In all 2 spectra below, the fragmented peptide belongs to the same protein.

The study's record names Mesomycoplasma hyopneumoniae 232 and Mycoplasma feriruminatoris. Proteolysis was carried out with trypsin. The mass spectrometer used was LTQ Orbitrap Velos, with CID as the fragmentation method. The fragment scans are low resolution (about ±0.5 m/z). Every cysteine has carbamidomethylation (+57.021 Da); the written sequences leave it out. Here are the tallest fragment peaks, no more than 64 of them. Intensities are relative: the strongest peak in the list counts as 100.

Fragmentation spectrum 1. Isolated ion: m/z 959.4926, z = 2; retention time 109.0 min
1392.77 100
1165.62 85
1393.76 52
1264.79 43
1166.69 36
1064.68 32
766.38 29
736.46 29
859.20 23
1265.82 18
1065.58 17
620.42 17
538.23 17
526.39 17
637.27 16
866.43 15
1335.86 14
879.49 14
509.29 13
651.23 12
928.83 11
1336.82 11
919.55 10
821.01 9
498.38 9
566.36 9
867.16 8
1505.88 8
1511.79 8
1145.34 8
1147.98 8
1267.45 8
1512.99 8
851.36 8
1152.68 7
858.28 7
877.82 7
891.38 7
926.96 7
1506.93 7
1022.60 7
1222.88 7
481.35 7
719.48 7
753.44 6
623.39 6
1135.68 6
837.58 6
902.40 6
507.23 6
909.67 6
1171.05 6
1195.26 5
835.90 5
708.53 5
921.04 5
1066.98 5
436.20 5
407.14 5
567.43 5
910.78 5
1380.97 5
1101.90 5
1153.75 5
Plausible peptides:
- ALNNIGAVTNALDLMMEK: near certain
Annotated peaks:
1392.77 100 [y13]
1165.62 85 [y10]
1393.76 52 [y13 13C]
1264.79 43 [y11]
1166.69 36 [y10 13C]
1064.68 32 [y9]
766.38 29 [y6]
736.46 29 [b8-NH3]
859.20 23 [unknown]
1265.82 18 [y11 13C]
1065.58 17 [y9 13C]
620.42 17 [unknown]
538.23 17 [y4]
526.39 17 [b5]
637.27 16 [b7-NH3]
866.43 15 [unknown]
1335.86 14 [y12]
879.49 14 [y7]
509.29 13 [b5-NH3]
651.23 12 [y5]
928.83 11 [unknown]
1336.82 11 [y12 13C]
919.55 10 [unknown]
821.01 9 [unknown]
498.38 9 [a5]
566.36 9 [b6-NH3]
867.16 8 [unknown]
1505.88 8 [y14]
1511.79 8 [b15]
1145.34 8 [unknown]
1147.98 8 [unknown]
1267.45 8 [unknown]
1512.99 8 [b15 13C]
851.36 8 [unknown]
1152.68 7 [b12]
858.28 7 [unknown]
877.82 7 [unknown]
891.38 7 [unknown]
926.96 7 [unknown]
1506.93 7 [y14 13C]
1022.60 7 [b11-NH3]
1222.88 7 [unknown]
481.35 7 [unknown]
719.48 7 [unknown]
753.44 6 [unknown]
623.39 6 [unknown]
1135.68 6 [b12-NH3]
837.58 6 [b9-NH3]
902.40 6 [unknown]
507.23 6 [unknown]
909.67 6 [unknown]
1171.05 6 [unknown]
1195.26 5 [unknown]
835.90 5 [unknown]
708.53 5 [unknown]
921.04 5 [unknown]
1066.98 5 [unknown]
436.20 5 [unknown]
407.14 5 [y3]
567.43 5 [unknown]
910.78 5 [unknown]
1380.97 5 [b14]
1101.90 5 [unknown]
1153.75 5 [b12 13C]

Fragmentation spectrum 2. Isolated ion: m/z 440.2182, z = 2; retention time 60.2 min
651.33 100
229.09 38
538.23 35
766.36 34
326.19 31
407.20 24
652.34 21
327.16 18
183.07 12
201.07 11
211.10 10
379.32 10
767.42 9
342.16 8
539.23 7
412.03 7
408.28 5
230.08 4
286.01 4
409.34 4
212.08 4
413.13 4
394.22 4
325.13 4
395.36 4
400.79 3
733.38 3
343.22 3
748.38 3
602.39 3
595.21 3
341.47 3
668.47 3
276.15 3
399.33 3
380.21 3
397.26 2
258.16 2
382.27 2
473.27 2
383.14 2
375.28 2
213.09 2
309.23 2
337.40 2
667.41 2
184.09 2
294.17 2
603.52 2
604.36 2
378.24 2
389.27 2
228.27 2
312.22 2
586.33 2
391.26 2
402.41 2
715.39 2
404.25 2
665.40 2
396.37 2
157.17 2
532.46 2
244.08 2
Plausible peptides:
- LDLMMEK: near certain
Annotated peaks:
651.33 100 [y5]
229.09 38 [b2]
538.23 35 [y4]
766.36 34 [y6]
326.19 31 [y5 2+]
407.20 24 [y3]
652.34 21 [y5 13C]
327.16 18 [unknown]
183.07 12 [unknown]
201.07 11 [a2]
211.10 10 [b2-H2O]
379.32 10 [unknown]
767.42 9 [y6 13C]
342.16 8 [b3]
539.23 7 [y4 13C]
412.03 7 [unknown]
408.28 5 [y3 13C]
230.08 4 [unknown]
286.01 4 [unknown]
409.34 4 [unknown]
212.08 4 [unknown]
413.13 4 [unknown]
394.22 4 [unknown]
325.13 4 [unknown]
395.36 4 [unknown]
400.79 3 [unknown]
733.38 3 [b6]
343.22 3 [unknown]
748.38 3 [y6-H2O]
602.39 3 [unknown]
595.21 3 [unknown]
341.47 3 [unknown]
668.47 3 [unknown]
276.15 3 [y2]
399.33 3 [unknown]
380.21 3 [unknown]
397.26 2 [unknown]
258.16 2 [y2-H2O]
382.27 2 [unknown]
473.27 2 [b4]
383.14 2 [unknown]
375.28 2 [unknown]
213.09 2 [unknown]
309.23 2 [unknown]
337.40 2 [unknown]
667.41 2 [unknown]
184.09 2 [unknown]
294.17 2 [unknown]
603.52 2 [unknown]
604.36 2 [unknown]
378.24 2 [unknown]
389.27 2 [unknown]
228.27 2 [unknown]
312.22 2 [unknown]
586.33 2 [unknown]
391.26 2 [unknown]
402.41 2 [unknown]
715.39 2 [unknown]
404.25 2 [unknown]
665.40 2 [unknown]
396.37 2 [unknown]
157.17 2 [unknown]
532.46 2 [unknown]
244.08 2 [unknown]

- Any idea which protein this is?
  Pyruvate dehydrogenase (Lipoamide) e1-beta chain (pdhB, Q601D8, Mesomycoplasma hyopneumoniae).

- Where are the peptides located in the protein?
  ALNNIGAVTNALDLMMEK (8-25), LDLMMEK (19-25).

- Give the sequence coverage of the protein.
  Out of 334 residues, 18; that is 5%.